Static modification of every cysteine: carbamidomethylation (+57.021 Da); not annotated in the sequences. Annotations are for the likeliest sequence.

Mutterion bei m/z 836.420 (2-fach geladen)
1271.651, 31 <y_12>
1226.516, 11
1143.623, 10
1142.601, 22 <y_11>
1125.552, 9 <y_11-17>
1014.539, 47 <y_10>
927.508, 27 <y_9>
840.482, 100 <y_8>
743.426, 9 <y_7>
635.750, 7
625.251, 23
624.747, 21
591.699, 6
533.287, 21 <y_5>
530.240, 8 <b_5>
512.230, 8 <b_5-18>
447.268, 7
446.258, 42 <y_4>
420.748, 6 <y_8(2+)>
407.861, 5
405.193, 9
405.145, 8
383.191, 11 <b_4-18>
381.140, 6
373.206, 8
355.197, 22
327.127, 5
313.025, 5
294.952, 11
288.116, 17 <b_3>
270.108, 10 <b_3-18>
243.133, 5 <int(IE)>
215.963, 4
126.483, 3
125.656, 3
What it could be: {"EGTIEQSSPPLSPTTK": "90%"}
Formula: C71H118N18O28
Monoisotopic mass: 1670.8363 Da
Bond coverage: 9 of 15
Species: Homo sapiens
Neutral mass: 1670.825 Da

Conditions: Origin (species): Homo sapiens. Dissociation method: HCD.